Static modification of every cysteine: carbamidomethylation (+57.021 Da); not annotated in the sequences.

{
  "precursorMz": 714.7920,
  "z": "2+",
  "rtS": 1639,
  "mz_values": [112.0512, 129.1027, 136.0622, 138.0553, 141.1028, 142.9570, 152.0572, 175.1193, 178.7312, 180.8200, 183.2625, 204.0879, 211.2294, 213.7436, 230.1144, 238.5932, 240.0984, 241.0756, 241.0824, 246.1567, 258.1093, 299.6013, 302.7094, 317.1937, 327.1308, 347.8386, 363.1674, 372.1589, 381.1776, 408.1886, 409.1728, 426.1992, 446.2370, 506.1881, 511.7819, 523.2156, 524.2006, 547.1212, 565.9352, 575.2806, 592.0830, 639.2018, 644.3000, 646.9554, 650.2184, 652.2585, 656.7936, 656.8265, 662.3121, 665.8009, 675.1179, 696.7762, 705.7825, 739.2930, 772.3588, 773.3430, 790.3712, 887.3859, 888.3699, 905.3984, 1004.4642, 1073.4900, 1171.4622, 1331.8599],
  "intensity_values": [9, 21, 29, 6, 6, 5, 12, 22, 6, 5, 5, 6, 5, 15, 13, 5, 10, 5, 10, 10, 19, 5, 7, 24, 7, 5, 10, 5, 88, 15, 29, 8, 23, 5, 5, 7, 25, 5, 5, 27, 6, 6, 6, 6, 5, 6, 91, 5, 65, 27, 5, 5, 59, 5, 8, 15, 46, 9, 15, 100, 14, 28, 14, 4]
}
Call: QES[Phospho]VDQSEEAAR [90%]
Elemental formula: C52H86N17O28P | Error: +9.0 ppm | Matched intensity: 54% | Bonds covered: 10 of 11 | Order not shown by the fragments: Q1-E2
What each peak is: 175.12 [y1] | 230.11 [a2] | 240.10 [b2-H2O] | 241.08 [b2-NH3] | 246.16 [y2] | 258.11 [b2] | 317.19 [y3] | 327.13 [b3-H3PO4] | 426.20 [b4-H3PO4] | 446.24 [y4] | 575.28 [y5] | 639.20 [b5] | 644.30 [y6-H2O] | 662.31 [y6] | 665.80 [prec-H3PO4^2+] | 705.78 [prec-H2O^2+] | 772.36 [y7-H2O] | 773.34 [y7-NH3] | 790.37 [y7] | 887.39 [y8-H2O] | 888.37 [y8-NH3] | 905.40 [y8] | 1004.46 [y9] | 1073.49 [y10-H3PO4] | 1171.46 [y10]

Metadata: The sample analysed here came from Homo sapiens. Recorded for this sample: material: brain tissue, hippocampal formation; clinical group: Alzheimer's disease (Braak stage III-IV); extract: Fe(III)-IMAC phosphopeptide enrichment. Proteins were digested with trypsin. Note that the data were acquired on Q Exactive HF with HCD fragmentation.